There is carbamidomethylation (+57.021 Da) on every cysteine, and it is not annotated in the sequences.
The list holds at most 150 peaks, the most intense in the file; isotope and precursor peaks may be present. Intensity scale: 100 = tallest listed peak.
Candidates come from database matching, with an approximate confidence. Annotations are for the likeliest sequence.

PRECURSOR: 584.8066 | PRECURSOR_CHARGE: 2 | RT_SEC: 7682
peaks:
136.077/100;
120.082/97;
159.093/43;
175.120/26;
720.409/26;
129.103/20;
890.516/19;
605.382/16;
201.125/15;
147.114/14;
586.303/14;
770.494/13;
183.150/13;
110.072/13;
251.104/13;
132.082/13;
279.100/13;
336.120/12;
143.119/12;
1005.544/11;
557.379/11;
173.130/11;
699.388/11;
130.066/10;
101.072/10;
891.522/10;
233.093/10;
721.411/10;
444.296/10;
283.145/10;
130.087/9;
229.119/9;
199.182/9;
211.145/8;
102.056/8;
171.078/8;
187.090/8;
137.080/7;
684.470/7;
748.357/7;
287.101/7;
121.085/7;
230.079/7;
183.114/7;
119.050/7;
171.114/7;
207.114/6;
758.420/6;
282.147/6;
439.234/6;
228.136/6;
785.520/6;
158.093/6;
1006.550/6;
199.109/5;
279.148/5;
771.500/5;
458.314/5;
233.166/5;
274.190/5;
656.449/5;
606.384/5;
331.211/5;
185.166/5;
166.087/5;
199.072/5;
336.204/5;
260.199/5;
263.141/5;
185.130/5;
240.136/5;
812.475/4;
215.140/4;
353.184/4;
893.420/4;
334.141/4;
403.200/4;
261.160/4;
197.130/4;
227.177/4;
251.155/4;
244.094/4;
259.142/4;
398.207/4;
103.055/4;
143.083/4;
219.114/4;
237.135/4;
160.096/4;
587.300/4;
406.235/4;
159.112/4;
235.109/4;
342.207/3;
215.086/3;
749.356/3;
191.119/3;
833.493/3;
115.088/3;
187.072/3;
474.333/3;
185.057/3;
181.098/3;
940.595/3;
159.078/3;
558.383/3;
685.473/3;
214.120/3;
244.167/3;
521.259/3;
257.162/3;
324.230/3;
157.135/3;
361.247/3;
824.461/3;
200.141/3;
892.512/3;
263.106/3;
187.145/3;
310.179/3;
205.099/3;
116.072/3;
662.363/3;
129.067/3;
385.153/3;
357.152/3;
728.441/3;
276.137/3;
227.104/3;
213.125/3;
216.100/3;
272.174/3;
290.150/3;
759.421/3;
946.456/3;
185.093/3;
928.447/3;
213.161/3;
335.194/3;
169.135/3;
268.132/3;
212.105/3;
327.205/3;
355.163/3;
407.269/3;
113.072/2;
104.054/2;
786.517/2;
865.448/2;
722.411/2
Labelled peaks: 175.120 y1, 274.190 y2, 458.314 y4, 605.382 y5, 720.409 y6, 833.493 y7, 890.516 y8, 1005.544 y9, 279.100 b2, 336.120 b3, 158.093 y1-NH3, 257.162 y2-NH3, 251.104 a2, 334.141 DFA internal, 120.082 F immonium, 136.077 Y immonium, 121.085 F immonium M+1, 137.080 Y immonium M+1, 606.384 y5 M+1, 721.411 y6 M+1, 722.411 y6 M+2, 891.522 y8 M+1, 1006.550 y9 M+1
Peptide candidates:
1. YDGIDFALVR - 0.99
Monoisotopic mass: 1167.5924 Da
Precursor mass error: +5.3 ppm
Explained intensity: 37%
Cleavages seen: 8 of 9
Protein match: Isocitrate dehydrogenase [NAD] subunit 1, mitochondrial (IDH1, A0A1D8PEM5)
Cleavage: one end was not made by the enzyme

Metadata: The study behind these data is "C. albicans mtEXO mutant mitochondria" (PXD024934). Sample organism: Candida albicans. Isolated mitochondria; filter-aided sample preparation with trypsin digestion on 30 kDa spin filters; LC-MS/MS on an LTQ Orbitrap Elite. Experimental condition: material: isolated mitochondria; extract: FASP trypsin digest. Proteolytic enzyme: trypsin. Spectra were recorded on LTQ Orbitrap Elite using HCD fragmentation.